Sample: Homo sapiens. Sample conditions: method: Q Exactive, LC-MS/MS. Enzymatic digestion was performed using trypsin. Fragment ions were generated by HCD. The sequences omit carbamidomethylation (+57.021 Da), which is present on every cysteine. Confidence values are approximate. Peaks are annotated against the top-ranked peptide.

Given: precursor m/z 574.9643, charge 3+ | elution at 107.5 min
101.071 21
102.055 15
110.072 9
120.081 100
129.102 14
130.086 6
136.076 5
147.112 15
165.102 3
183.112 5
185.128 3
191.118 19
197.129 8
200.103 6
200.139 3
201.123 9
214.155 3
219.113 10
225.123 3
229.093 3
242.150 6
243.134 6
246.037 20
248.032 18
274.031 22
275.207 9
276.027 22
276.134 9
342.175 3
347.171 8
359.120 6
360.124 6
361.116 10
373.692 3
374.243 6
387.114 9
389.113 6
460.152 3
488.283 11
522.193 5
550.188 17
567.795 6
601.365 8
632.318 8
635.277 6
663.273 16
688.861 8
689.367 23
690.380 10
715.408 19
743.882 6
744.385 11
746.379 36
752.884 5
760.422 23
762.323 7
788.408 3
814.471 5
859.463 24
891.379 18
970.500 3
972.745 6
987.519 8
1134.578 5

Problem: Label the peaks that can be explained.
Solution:
147.112 → y1+ +K
746.379 → y7+
373.692 → y7++
859.463 → y8+ +L
987.519 → y9+ +Q
1134.578 → y10+ +F
567.795 → y10++
632.318 → y11++ +E
688.861 → y12++ +L
752.884 → y13++ +Q
788.408 → y14++ +A
219.113 → b2+ +FA
347.171 → b3+ +Q
129.102 → y1-H2O+
130.086 → y1-NH3+
200.139 → y2-H2O+
201.123 → y2-NH3+
970.500 → y9-NH3+
743.882 → y13-H2O++
744.385 → y13-NH3++
191.118 → a2+
200.103 → internal AQ
214.155 → internal QL-CO
225.123 → internal LE-H2O
242.150 → internal QL
243.134 → internal LE
276.134 → internal FQ
101.071 → imm(Q)
102.055 → imm(E)
120.081 → imm(F)

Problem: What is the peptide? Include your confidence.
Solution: FAQLEFQLGDAERAK (confidence 99%)

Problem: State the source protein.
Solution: Protein RRP5 homolog (PDCD11, Q14690), residues 1767 to 1781.